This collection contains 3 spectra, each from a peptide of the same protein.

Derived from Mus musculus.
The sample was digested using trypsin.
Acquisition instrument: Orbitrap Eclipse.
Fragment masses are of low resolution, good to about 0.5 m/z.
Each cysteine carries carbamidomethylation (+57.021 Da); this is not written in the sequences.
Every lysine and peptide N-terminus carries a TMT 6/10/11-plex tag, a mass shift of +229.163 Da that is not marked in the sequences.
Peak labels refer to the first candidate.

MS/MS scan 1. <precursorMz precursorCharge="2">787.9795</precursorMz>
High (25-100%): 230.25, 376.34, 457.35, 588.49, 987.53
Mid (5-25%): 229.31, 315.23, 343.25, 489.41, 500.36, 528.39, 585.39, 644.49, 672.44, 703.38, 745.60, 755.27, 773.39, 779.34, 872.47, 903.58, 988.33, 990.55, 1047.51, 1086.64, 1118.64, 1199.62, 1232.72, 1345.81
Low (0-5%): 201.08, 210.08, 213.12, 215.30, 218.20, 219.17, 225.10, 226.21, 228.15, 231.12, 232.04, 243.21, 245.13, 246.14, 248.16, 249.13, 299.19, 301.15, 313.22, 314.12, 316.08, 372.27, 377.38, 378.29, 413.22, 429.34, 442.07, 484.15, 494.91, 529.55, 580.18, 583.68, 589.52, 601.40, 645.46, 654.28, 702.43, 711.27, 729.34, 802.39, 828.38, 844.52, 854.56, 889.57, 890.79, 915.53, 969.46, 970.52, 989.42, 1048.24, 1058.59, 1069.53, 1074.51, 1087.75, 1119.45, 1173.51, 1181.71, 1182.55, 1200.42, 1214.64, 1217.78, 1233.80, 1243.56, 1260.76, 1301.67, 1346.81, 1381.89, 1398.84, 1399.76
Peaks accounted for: 987.53 b8, 376.34 y1, 588.49 y3, 457.35 b2, 315.23 a1, 343.25 b1, 489.41 y2, 1086.64 b9, 1232.72 y10, 585.39 b4, 703.38 y4, 528.39 b3, 1047.51 y8, 773.39 b6, 672.44 b5, 500.36 a3, 872.47 b7, 1199.62 b10, 903.58 y6, 990.55 y7, 1118.64 y9, 644.49 a5, 429.34 a2, 589.52 y3 isotope, 970.52 b8-17, 377.38 y1 isotope, 844.52 a7, 854.56 b7-18, 529.55 b3 isotope, 969.46 b8-18, 1087.75 b9 isotope, 1233.80 y10 isotope, 1119.45 y9 isotope
Candidate: INAGSTVDVLK (confidence 99%)

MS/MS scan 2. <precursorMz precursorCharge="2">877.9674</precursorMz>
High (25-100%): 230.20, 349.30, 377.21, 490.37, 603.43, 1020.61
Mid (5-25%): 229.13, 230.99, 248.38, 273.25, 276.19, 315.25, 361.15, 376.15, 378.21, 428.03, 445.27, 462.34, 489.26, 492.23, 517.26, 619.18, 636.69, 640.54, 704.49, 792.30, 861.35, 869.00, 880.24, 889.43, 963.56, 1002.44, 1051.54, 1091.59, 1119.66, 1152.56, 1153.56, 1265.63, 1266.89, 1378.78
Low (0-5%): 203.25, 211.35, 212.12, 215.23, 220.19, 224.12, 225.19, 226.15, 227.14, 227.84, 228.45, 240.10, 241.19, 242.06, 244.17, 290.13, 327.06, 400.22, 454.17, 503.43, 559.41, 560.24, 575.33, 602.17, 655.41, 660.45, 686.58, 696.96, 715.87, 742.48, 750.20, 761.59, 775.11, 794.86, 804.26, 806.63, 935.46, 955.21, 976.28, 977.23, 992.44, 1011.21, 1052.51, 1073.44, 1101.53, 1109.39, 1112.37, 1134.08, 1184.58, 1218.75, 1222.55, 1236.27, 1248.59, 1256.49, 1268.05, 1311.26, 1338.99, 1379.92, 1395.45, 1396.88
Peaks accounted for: 377.21 b1, 490.37 b2, 1020.61 b8, 349.30 a1, 603.43 b3, 1152.56 y11, 1378.78 y13, 1265.63 y12, 462.34 a2, 489.26 y4, 1119.66 b9, 704.49 b4, 1051.54 y10, 517.26 y10-18^2+, 1002.44 b8-18, 273.25 y2-17, 869.00 p-18^2+, 963.56 b7, 378.21 b1 isotope, 361.15 y3, 1153.56 y11 isotope, 761.59 b5, 686.58 b4-18, 290.13 y2, 1052.51 y10 isotope, 1379.92 y13 isotope
Candidate: FLLTGDSGVFQADR (confidence 99%)

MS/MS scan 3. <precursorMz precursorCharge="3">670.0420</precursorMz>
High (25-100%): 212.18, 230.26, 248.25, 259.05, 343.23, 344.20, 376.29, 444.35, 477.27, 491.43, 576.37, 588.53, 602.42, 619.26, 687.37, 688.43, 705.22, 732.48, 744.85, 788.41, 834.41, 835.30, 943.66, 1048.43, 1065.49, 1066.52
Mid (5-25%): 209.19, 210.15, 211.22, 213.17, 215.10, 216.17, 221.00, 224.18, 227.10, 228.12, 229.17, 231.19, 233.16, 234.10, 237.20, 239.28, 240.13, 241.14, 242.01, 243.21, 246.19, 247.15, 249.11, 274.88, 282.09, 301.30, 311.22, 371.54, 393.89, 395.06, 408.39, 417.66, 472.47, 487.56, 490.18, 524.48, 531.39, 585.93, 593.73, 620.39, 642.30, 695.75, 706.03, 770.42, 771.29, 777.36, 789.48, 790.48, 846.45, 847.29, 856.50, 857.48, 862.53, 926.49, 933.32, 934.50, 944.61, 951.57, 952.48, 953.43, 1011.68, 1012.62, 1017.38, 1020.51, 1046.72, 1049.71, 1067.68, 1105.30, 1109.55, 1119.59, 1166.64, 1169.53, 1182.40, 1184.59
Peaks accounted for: 376.29 y1, 588.53 b4, 687.37 b5, 491.43 y2, 788.41 b6, 619.26 y3, 732.48 y4, 943.66 y6, 688.43 b5 isotope, 343.23 b1, 1065.49 b8, 444.35 b2, 789.48 b6 isotope, 846.45 y5, 472.47 y6^2+, 770.42 b6-18, 926.49 y6-17, 524.48 b8-18^2+, 951.57 b7, 531.39 b3, 944.61 y6 isotope, 847.29 y5 isotope
Candidate: ITSGVTYNPNLQDK (confidence 99%)

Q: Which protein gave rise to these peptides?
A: Enteropeptidase (Tmprss15, P97435).

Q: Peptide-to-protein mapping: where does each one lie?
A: ITSGVTYNPNLQDK (64-77), FLLTGDSGVFQADR (274-287), INAGSTVDVLK (969-979).

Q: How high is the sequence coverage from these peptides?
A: Coverage 4% (39/1069 residues).